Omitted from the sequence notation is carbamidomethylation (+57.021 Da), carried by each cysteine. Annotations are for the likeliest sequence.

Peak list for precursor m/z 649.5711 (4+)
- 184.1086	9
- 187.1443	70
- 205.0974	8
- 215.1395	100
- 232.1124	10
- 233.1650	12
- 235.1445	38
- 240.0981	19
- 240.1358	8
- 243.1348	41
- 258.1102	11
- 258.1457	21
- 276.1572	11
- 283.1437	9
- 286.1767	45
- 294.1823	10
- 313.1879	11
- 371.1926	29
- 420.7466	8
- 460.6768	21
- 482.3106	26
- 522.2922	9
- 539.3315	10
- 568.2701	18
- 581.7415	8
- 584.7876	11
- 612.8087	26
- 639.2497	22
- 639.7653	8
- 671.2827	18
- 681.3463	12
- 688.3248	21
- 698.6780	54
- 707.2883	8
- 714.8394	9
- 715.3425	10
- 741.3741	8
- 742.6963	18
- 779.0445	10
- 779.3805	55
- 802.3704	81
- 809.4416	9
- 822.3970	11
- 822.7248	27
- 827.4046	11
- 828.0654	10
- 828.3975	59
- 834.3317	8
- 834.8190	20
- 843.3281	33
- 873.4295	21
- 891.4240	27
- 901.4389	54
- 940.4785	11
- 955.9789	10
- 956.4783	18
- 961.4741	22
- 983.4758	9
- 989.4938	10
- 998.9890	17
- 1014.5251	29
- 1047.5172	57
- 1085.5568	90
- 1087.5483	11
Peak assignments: 215.1395 is a2; 243.1348 is b2; 258.1457 is y2-18; 276.1572 is y2; 313.1879 is internal-PSK; 371.1926 is b3; 568.2701 is y4; 612.8087 is y9^2+; 681.3463 is y5; 698.6780 is y17^3+; 809.4416 is y6; 828.0654 is y20^3+; 828.3975 is b14^2+; 891.4240 is y14^2+; 940.4785 is y7; 998.9890 is y16^2+; 1047.5172 is y17^2+; 1087.5483 is y8
Assignment: LEQMPSKEDAIEHFMKLYEEK, 0.99
Modified residues: none; Chemical formula: C115H179N27O37S2; Calculated monoisotopic mass: 2594.2397 Da; Intensity explained: 35%; Protein's organism: Homo sapiens; Precursor neutral mass: 2594.255 Da; Order not shown by the fragments: S6-K7, E8-E12, Y18-E19, E20-K21

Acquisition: The biological source of the sample is Homo sapiens. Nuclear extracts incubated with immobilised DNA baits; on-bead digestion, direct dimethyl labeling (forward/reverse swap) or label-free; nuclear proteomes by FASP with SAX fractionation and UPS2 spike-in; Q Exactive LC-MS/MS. The peptides come from proteins digested with trypsin. The technique used to fragment the peptides was HCD.